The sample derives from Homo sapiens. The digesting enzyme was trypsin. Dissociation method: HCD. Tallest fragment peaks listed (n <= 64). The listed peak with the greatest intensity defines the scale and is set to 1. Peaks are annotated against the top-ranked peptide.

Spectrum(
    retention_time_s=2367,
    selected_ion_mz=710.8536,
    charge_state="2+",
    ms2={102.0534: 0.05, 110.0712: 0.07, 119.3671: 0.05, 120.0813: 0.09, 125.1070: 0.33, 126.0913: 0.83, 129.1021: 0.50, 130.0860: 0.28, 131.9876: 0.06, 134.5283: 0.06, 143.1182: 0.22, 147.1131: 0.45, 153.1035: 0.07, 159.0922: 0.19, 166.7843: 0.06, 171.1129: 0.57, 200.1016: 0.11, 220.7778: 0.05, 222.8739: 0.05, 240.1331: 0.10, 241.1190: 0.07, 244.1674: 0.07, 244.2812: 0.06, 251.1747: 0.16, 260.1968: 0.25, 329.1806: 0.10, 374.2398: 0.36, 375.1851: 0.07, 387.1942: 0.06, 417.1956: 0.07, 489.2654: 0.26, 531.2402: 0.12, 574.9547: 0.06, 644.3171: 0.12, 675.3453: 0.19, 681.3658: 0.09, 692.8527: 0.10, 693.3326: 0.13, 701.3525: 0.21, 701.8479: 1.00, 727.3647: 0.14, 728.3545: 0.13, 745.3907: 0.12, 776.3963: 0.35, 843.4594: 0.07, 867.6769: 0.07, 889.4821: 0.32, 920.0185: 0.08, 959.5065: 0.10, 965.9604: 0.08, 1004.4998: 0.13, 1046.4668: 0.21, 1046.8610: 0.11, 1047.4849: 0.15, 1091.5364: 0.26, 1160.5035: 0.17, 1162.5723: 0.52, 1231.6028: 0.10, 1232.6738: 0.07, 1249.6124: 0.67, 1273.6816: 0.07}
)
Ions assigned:
ion	m/z
y1 +K	147.1131
y2 +L	260.1968
y3 +N	374.2398
y4 +D	489.2654
y5 +W	675.3453
y6 +T	776.3963
y7 +L	889.4821
y8 +D	1004.4998
y9 +S	1091.5364
y10 +A	1162.5723
y11 +S	1249.6124
b9	1047.4849
y1-H2O	129.1021
y1-NH3	130.0860
y11-H2O	1231.6028
b7-H2O	728.3545
parent-H2O 2+	701.8479
int SDLT	417.1956
imm(W)	159.0922
Candidate: (+43.01)-KSASDLTWDNLK
ID confidence: firm, 99%
Formula: C61H97N17O22; Precursor error: -4.8 ppm; Protein: Serotransferrin (TF, P02787); Residues: 453-464; Protein's organism: Homo sapiens; Measured neutral mass: 1419.693 Da; Residues whose order the peaks leave open: none